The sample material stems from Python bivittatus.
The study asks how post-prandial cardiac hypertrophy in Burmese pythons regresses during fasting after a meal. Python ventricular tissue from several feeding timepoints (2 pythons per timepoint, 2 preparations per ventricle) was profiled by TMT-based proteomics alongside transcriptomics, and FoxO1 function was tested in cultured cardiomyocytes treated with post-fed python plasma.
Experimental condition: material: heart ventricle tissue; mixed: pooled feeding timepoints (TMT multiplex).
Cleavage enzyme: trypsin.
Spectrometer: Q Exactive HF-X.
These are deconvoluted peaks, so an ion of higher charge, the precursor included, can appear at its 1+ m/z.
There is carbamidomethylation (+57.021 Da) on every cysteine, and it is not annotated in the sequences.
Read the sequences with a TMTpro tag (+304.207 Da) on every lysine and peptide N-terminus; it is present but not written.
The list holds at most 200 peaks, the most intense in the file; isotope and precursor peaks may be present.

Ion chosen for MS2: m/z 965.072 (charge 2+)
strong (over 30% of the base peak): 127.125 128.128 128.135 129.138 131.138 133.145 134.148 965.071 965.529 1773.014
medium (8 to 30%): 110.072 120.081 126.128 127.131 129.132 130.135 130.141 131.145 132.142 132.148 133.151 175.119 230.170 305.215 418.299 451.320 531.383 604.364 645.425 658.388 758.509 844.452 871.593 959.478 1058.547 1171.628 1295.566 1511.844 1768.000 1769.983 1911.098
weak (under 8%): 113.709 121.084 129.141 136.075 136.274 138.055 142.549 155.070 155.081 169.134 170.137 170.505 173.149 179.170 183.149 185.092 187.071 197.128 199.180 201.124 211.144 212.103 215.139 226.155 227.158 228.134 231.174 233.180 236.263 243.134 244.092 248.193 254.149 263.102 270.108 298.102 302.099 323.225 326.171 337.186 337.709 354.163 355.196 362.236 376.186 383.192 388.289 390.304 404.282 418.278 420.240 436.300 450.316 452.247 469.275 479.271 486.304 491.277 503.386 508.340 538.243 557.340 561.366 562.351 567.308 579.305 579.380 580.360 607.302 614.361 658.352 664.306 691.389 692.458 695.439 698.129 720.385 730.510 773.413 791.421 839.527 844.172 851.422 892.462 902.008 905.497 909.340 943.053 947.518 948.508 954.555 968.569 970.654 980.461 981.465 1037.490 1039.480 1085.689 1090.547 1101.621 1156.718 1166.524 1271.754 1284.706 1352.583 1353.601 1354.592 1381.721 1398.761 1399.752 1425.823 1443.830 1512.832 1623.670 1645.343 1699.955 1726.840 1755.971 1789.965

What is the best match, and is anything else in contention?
{"LLNLLVDADTAPLTR": "high"}

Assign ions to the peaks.
126.13 is reporter ion; 127.13 is reporter ion; 127.13 is reporter ion; 128.13 is reporter ion; 128.14 is reporter ion; 129.13 is reporter ion; 129.14 is reporter ion; 129.14 is reporter ion; 130.14 is reporter ion; 130.14 is reporter ion; 131.14 is reporter ion; 131.15 is reporter ion; 132.14 is reporter ion; 132.15 is reporter ion; 133.15 is reporter ion; 133.15 is reporter ion; 134.15 is reporter ion; 175.12 is y1; 302.10 is int DAD; 305.22 is cleaved tag; 390.30 is a1; 418.30 is b1; 469.28 is y4-17; 486.30 is y4; 503.39 is a2; 531.38 is b2; 557.34 is y5; 645.43 is b3; 658.39 is y6; 730.51 is a4; 758.51 is b4; 773.41 is y7; 844.45 is y8; 871.59 is b5; 959.48 is y9; 965.07 is precursor^2+; 970.65 is b6; 1058.55 is y10; 1085.69 is b7; 1156.72 is b8; 1171.63 is y11; 1271.75 is b9; 1284.71 is y12; 1381.72 is y13-17; 1398.76 is y13; 1425.82 is b11-18; 1443.83 is b11; 1511.84 is y14